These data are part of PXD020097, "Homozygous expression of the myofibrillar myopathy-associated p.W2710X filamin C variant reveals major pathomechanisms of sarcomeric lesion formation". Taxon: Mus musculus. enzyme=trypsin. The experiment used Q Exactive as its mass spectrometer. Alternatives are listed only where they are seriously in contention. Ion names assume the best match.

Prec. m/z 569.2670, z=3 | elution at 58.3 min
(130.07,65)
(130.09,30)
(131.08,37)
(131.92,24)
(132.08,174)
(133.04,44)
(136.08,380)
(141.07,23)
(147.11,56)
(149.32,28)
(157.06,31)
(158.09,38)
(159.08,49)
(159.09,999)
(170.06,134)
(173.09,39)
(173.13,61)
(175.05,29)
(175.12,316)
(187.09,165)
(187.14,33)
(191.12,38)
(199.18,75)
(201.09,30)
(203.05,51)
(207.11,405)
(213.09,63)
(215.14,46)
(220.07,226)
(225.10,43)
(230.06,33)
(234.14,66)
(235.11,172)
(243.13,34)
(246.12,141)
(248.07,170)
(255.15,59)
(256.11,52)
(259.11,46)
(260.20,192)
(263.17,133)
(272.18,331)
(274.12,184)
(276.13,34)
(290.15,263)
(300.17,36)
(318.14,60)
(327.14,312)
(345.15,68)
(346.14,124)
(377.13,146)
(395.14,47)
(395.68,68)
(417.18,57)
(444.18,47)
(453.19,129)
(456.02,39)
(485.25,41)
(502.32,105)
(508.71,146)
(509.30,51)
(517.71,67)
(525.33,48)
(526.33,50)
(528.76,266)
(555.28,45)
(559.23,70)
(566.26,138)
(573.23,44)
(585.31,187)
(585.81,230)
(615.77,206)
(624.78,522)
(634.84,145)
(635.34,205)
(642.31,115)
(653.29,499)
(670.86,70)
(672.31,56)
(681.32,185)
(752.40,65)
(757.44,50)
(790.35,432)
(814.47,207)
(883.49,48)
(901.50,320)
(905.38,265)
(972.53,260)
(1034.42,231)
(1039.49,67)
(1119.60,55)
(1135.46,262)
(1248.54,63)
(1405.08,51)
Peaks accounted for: {"y1 +R": 175.12, "y2 +D": 290.15, "y4 +FE": 566.26, "y5 +S": 653.29, "y5^2": 327.14, "y6 +H": 790.35, "y6^2": 395.68, "y7 +D": 905.38, "y7^2": 453.19, "y8 +E": 1034.42, "y8^2": 517.71, "y9 +T": 1135.46, "y10 +L": 1248.54, "y10^2": 624.78, "y11^2 +I": 681.32, "b2 +AS": 159.08, "b3 +W": 345.15, "y1-NH3": 158.09, "y5-H2O^2": 318.14, "y7-H2O^2": 444.18, "y8-H2O^2": 508.71, "y9-H2O^2": 559.23, "y10-H2O^2": 615.77, "y11-H2O^2": 672.31, "b2-H2O": 141.07, "a2": 131.08, "int(LT-CO)": 187.14, "int(SF-CO)": 207.11, "int(LT)": 215.14, "int(HS)": 225.10, "int(SF)": 235.11, "int(SW-CO)": 246.12, "int(SW-H2O)": 256.11, "int(WI-CO)": 272.18, "int(SW)": 274.12, "int(WI)": 300.17, "W immonium": 159.09}
Shortlist:
1. ASWILTEDHSFEDR	almost certain, 99%
Elemental formula: C75H108N20O26; Calculated monoisotopic mass: 1704.7744 Da; Error: +2.8 ppm; Share of listed intensity explained: 55%; Cleavages seen: 11 of 13; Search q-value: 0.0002; Organism: Mus musculus; Neutral mass: 1704.779 Da; Order not fixed by the main ion series: A1-S2, F11-E12